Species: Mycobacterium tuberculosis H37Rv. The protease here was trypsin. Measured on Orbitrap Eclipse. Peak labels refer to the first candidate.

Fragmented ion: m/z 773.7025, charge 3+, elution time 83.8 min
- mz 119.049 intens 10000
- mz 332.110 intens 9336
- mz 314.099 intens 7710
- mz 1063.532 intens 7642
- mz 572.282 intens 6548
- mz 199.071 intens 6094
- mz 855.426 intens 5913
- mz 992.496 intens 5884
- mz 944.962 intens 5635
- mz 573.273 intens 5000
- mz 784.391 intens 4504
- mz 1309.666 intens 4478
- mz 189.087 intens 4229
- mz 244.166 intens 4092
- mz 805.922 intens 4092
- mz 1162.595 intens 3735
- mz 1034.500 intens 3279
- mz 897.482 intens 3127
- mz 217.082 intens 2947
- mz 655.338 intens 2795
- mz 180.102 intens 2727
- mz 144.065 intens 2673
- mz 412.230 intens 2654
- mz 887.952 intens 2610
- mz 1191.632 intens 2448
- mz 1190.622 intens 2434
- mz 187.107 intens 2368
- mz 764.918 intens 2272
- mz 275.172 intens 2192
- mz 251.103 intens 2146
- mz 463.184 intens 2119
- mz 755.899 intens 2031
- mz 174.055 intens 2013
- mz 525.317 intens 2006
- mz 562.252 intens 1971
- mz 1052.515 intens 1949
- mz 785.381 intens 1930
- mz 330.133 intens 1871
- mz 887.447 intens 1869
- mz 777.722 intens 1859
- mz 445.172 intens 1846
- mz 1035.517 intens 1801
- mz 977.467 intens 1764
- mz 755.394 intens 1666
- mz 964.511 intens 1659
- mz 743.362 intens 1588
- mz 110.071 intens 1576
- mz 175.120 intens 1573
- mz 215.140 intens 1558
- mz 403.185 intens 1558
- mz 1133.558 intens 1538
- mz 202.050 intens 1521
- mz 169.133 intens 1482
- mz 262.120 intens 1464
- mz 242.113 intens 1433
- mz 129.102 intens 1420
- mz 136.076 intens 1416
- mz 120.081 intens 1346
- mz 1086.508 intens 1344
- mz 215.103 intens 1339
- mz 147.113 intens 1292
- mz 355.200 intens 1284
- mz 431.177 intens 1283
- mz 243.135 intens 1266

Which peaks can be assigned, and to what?
110.071  imm(H)
120.081  imm(F)
129.102  y(1)-H2O
136.076  imm(Y)
147.113  y(1)
187.107  int DV-CO
189.087  a(2)
199.071  b(2)-H2O
215.103  int DV
217.082  b(2)
275.172  y(3)
314.099  b(3)-H2O
330.133  int DVD
332.110  b(3)
403.185  a(4)
412.230  y(4)
431.177  b(4)
525.317  y(5)
655.338  y(13)++
755.394  y(15)++
755.899  y(15)++ M+1
784.391  y(8)
805.922  y(16)++
855.426  y(9)
887.447  y(17)++
887.952  y(17)++ M+1
944.962  y(18)++
992.496  y(10)
1063.532  y(11)
1162.595  y(12)
1309.666  y(13)

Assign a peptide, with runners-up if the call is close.
1. DTDVDYTTVFVAHAGSDLHGAK	0.99